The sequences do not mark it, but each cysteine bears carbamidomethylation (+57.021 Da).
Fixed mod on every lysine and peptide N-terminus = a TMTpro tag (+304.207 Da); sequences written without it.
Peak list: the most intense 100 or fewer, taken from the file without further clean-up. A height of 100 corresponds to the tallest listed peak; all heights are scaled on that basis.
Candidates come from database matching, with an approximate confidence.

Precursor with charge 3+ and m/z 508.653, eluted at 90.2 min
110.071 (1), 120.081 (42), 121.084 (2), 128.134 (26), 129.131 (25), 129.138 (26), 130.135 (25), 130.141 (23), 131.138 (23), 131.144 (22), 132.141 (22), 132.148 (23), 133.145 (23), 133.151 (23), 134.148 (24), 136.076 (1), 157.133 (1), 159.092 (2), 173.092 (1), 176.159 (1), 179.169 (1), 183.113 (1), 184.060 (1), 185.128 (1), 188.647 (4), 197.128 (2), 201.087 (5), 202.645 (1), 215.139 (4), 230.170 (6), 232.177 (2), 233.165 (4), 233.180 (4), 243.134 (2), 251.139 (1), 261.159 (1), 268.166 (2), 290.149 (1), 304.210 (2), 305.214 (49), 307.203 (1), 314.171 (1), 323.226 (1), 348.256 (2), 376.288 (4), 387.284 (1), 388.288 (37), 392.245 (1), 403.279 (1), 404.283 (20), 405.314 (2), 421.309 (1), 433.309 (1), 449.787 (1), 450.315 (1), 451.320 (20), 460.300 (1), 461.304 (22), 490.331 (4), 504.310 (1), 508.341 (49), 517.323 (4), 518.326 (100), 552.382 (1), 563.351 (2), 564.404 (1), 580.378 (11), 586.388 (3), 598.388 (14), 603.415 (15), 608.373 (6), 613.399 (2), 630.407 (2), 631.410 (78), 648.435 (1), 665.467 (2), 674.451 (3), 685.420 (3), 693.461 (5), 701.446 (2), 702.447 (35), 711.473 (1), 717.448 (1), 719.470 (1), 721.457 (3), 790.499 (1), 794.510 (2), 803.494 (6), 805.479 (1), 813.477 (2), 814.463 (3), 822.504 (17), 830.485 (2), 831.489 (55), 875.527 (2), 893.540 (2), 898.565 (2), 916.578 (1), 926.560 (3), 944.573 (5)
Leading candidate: no peptide assigned
Measured neutral mass: 1522.937 Da

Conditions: Species of origin: Rattus norvegicus. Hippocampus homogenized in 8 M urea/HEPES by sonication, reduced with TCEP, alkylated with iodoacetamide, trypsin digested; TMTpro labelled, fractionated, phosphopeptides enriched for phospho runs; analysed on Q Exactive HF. Experimental condition: material: hippocampus; time: aged (70 weeks old at start); tmt mix: ethanol gavage and water gavage rats; fraction: 20. Proteolysis was carried out with trypsin. Spectra from Q Exactive HF.